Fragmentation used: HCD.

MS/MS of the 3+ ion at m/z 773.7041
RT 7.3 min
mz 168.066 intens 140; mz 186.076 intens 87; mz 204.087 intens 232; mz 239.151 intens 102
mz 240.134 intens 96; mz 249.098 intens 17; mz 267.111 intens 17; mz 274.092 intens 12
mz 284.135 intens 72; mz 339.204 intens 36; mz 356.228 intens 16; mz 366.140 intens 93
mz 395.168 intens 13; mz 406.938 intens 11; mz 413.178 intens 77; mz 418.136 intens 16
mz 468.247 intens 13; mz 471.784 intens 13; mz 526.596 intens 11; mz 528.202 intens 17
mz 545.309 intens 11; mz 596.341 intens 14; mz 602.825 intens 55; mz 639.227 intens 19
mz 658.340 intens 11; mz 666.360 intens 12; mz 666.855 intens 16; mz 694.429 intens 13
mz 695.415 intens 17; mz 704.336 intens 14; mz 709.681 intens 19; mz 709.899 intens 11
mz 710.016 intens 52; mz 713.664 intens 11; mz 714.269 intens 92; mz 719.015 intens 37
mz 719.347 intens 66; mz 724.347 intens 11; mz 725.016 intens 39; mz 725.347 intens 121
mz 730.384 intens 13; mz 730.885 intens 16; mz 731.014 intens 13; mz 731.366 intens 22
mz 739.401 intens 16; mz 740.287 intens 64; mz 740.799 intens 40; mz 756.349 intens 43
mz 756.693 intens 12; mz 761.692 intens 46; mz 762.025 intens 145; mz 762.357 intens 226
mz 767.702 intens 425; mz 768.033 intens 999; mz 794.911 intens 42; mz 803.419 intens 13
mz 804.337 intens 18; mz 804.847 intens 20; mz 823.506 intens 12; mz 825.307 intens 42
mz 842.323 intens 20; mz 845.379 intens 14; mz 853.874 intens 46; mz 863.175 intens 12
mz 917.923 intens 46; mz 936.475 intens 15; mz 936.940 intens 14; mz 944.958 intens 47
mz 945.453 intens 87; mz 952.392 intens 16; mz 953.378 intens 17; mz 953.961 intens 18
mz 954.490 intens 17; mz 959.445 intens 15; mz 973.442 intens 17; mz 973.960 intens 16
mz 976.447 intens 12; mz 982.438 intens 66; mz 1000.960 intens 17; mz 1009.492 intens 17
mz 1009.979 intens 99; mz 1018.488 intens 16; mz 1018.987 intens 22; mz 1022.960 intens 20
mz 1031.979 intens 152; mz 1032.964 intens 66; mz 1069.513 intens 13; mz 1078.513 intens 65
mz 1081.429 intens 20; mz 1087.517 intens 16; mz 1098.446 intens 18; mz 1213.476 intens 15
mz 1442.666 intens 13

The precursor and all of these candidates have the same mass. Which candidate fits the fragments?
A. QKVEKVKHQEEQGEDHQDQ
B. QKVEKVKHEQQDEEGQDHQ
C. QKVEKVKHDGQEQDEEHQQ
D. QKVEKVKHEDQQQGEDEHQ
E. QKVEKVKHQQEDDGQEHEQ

Best fit: D
b and y ion matches: 7 for A, 12 for B, 7 for C, 18 for D and 11 for E.

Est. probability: 0.99
Peak annotations: 239.151 [b2-H2O], 240.134 [b2-NH3], 267.111 [y2-NH3], 284.135 [y2], 339.204 [b3-NH3], 356.228 [b3], 395.168 [y3-H2O], 413.178 [y3], 468.247 [b4-NH3], 528.202 [y4], 545.309 [b9-NH3++], 596.341 [b5-NH3], 602.825 [b10-NH3++], 639.227 [y5-H2O], 666.360 [b11-H2O++], 666.855 [b11-NH3++], 694.429 [b6-H2O], 695.415 [b6-NH3], 714.269 [y6], 730.384 [b12-H2O++], 730.885 [b12-NH3++], 731.014 [y18+++], 739.401 [b12++], 740.287 [y12++], 767.702 [parent-H2O+++], 768.033 [parent-NH3+++], 794.911 [b13-NH3++], 803.419 [b13++], 804.337 [y13++], 823.506 [b7-NH3], 825.307 [y7-NH3], 842.323 [y7], 853.874 [y14++], 917.923 [y15++], 944.958 [b16-H2O++], 945.453 [b16-NH3++], 953.961 [b16++], 973.442 [y16-H2O++], 982.438 [y16++], 1009.492 [b17-H2O++], 1009.979 [b17-NH3++], 1018.488 [b17++], 1018.987 [b17++ 13C], 1022.960 [y17-H2O++], 1031.979 [y17++], 1078.513 [b18-NH3++], 1081.429 [y9-NH3], 1087.517 [y18-NH3++], 1098.446 [y9], 1213.476 [y10]